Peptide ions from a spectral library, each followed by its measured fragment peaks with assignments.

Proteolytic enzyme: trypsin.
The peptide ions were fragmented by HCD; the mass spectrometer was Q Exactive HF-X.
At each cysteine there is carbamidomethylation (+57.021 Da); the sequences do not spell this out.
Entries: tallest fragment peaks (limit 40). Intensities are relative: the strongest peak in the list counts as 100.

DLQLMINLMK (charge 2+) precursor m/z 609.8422
101.073; 33 imm Q
104.055; 10 imm M
120.083; 13
129.104; 8 y1-H2O
130.088; 7 y1-NH3
136.077; 6
147.115; 17 y1
169.136; 6
171.115; 7
183.116; 7
197.132; 6
201.126; 100 a2
214.159; 6 internal LQ-CO
228.137; 9 internal IN
229.121; 32 b2
242.153; 8 internal LQ
245.135; 6 internal LM
246.149; 8
278.157; 11 y2
300.952; 10
341.223; 7 internal INL
355.075; 15
357.181; 33 b3
359.179; 12 internal MIN
391.245; 9 y3
467.774; 16
470.270; 11 b4
472.267; 12 internal LMIN
486.779; 19
505.288; 22 y4
585.349; 5
617.375; 8
618.373; 26 y5
696.385; 6 b6-H2O
749.415; 39 y6
862.501; 41 y7
934.534; 14
973.536; 13 y8-NH3
990.559; 13 y8
1023.514; 6
Chance of being right: 99%

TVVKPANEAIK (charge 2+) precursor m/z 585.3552
102.057; 4 imm E
120.083; 8
129.104; 90 y1-H2O
130.088; 13 y1-NH3
138.057; 22
147.115; 26 y1
157.136; 6 internal AI-CO
173.131; 57 a2
185.131; 5 internal AI
200.105; 5
201.126; 69 b2
202.056; 5
219.083; 7
228.174; 32 internal VK
260.200; 7 y2
290.120; 5
300.196; 11 b3
314.176; 4 internal EAI
331.239; 5 y3
371.714; 5 y7++
385.094; 5
412.189; 5 internal PANE
420.241; 4 b8++
435.762; 13 y8++
483.226; 12 internal PANEA
485.297; 8 y9++
575.788; 4
596.310; 9 internal PANEAI
611.322; 6
666.360; 4
710.397; 3
724.409; 6 y7-H2O
742.420; 100 y7
839.473; 4 b8
870.516; 23 y8
891.432; 4
893.494; 4
910.513; 8 b9
969.586; 24 y9
1121.565; 4
Chance of being right: 99%

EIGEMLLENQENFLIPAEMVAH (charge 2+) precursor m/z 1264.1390
133.088; 23
136.077; 3
156.079; 7 y1
177.115; 9
187.074; 5 internal GE
216.785; 4
227.117; 7 y2
235.148; 3
263.142; 4
287.153; 5
298.144; 5 internal PAE
300.160; 3 b3
300.944; 8
318.116; 8 internal GEM
326.185; 4 y3
392.186; 6
411.193; 6 b4-H2O
419.095; 4
429.194; 8 b4
431.202; 5 internal IGEM
457.227; 5 y4
528.256; 10 internal PAEMV
542.231; 7 b5-H2O
560.247; 5 b5
586.277; 5 y5
599.292; 15 internal PAEMVA
645.336; 4 a6
655.322; 8 b6-H2O
673.328; 12 b6
736.360; 4 y7-H2O
754.365; 100 y7
768.400; 5 b7-H2O
786.412; 6 b7
867.451; 13 y8
915.458; 5 b8
980.534; 6 y9
1241.638; 6 y11
1304.722; 6
1612.778; 5 y14
1741.806; 5 y15
Chance of being right: 99%